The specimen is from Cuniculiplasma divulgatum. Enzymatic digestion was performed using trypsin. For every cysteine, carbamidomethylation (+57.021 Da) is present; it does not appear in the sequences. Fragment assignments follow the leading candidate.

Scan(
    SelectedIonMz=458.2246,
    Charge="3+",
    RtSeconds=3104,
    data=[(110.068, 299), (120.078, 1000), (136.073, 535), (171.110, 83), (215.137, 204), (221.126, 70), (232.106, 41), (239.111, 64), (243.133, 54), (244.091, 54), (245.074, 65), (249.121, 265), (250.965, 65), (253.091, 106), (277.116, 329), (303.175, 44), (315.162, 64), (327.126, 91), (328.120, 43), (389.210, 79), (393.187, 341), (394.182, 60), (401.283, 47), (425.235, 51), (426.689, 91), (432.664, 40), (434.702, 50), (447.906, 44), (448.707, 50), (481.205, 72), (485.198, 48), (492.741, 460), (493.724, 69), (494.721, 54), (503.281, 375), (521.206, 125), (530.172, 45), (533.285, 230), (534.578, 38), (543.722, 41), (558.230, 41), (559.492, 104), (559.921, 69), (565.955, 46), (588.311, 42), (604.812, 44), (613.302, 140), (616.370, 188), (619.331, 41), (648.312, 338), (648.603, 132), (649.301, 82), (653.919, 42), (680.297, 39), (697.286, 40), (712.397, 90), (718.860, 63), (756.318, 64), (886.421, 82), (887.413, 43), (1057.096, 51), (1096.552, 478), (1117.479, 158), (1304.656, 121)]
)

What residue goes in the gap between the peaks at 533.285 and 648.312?
Taking the difference yields 115.027, in agreement with aspartate (D), residue mass 115.027.

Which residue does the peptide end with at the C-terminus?
That is arginine (R).

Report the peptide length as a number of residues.
It contains 12 residues.

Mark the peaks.
| m/z | ion |
|---|---|
| 303.175 | y3+ |
| 533.285 | y5+ |
| 648.312 | y6+ |
| 393.187 | y7++ |
| 886.421 | y8+ |
| 1096.552 | y10+ |
| 613.302 | y11++ |
| 277.116 | b2+ |
| 588.311 | b5+ |
| 434.702 | y8-H2O++ |
| 249.121 | a2+ |

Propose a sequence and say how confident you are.
1) FEIPTHDVMGAR | 99%

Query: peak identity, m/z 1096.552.
The ion y10+ accounts for m/z 1096.552: the last 10 residues (IPTHDVMGAR), charge 1+.

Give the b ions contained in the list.
b2 and b5.